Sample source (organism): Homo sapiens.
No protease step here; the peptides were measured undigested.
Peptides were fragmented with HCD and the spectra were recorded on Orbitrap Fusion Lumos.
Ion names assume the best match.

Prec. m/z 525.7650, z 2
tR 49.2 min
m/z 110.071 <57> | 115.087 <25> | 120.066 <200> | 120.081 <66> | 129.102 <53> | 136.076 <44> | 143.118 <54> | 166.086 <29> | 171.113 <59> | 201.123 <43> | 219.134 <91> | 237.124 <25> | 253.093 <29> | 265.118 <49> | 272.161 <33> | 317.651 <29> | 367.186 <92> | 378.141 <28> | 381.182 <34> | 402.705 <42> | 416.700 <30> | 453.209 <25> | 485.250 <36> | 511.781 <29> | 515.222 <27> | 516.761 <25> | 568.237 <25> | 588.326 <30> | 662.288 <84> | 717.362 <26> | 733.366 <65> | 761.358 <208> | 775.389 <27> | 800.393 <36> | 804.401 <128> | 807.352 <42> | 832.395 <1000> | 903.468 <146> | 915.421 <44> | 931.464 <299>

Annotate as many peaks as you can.
b(7) 832.395
b(8) 931.464
b(6) 761.358
y(1) 120.066
a(8) 903.468
a(7) 804.401
y(2) 219.134
b(5) 662.288
immonium F 120.081
a(6) 733.366
VA internal 171.113
VA-CO internal 143.118
y(2)-H2O 201.123
b(6)++ 381.182
y(3)-H2O 272.161
b(7)++ 416.700
b(4) 515.222
precursor-H2O++ 516.761

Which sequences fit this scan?
* DENRFVAVT | 0.99
Probably mixed in: HDSIDYRF (2+, m/z 526.74): y(1) 166.086, b(2) 253.093, b(4) 453.209, y(3) 485.250, b(5) 568.237, y(6) 800.393, y(7) 915.421